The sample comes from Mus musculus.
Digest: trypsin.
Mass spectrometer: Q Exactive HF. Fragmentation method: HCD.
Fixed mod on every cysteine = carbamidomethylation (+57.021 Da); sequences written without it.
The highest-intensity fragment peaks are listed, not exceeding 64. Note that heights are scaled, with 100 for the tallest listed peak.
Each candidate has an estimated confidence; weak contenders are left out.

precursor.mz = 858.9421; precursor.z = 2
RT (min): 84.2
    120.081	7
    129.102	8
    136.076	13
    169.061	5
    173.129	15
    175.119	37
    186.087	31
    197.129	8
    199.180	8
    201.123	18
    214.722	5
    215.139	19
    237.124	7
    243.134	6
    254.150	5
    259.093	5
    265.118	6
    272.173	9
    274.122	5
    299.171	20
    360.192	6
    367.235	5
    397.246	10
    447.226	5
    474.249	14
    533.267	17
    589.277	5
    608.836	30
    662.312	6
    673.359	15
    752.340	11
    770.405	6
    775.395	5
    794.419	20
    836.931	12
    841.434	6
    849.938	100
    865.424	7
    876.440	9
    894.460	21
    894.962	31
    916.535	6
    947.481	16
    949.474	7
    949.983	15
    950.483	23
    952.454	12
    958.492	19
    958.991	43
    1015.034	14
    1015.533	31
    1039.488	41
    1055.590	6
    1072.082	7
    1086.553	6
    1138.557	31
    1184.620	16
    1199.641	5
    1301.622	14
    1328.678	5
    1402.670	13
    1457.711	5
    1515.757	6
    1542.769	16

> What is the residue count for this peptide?
Number of residues: 14.

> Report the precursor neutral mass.
The m/z less the proton mass (1.00728), all multiplied by 2, is 1715.870 Da.

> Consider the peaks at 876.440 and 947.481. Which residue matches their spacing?
For a gap of 71.041, the match is alanine (A), with residue mass 71.037.

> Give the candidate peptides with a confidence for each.
EIEELRATLEQTER (near certain)

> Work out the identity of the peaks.
y1: 175.119
a2: 215.139
b2: 243.134
y8 2+: 474.249
y4: 533.267
y10 2+: 608.836
y5: 662.312
y11 2+: 673.359
b6: 770.405
y6: 775.395
y13 2+: 794.419
b7: 841.434
precursor-H2O 2+: 849.938
y7: 876.440
y8: 947.481
y9-NH3: 1086.553
b10: 1184.620
y10-NH3: 1199.641
y11-NH3: 1328.678
y12-NH3: 1457.711
b13: 1542.769